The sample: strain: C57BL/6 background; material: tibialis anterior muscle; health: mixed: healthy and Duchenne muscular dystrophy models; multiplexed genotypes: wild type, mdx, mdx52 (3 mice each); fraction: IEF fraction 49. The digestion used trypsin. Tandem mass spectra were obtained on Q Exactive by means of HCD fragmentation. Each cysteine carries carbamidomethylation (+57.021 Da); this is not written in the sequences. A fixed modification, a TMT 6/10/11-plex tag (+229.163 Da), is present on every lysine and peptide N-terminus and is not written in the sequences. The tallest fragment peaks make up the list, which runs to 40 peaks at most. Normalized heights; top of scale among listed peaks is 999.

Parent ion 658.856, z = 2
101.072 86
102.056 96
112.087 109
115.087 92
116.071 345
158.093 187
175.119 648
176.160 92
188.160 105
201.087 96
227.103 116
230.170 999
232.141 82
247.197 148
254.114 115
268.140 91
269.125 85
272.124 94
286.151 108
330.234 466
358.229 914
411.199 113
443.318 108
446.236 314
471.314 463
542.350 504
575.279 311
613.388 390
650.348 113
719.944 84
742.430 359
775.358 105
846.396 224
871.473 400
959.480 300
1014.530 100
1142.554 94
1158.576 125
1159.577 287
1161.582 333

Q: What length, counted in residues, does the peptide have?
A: 9 residues in total.

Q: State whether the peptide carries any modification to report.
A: Yes, it carries methylation on E7.

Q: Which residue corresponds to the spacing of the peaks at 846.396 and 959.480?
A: Between the peaks lies a gap of 113.084, matching leucine or isoleucine (L/I), for which the residue mass is 113.084.

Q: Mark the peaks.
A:
101.072 → imm(Q)
102.056 → imm(E)
112.087 → imm(R-17)
158.093 → y1-17
175.119 → y1
201.087 → int AE
230.170 → cleaved tag
254.114 → int E[+14.0157]Q-18
272.124 → int E[+14.0157]Q
286.151 → y2-17
330.234 → a1
358.229 → b1
443.318 → a2
446.236 → y3
471.314 → b2
542.350 → b3
575.279 → y4
613.388 → b4
742.430 → b5
775.358 → y6
846.396 → y7
871.473 → b6
959.480 → y8
1014.530 → b7

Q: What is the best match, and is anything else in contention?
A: QLAAEEE[+14.0157]QR (confidence 0.90)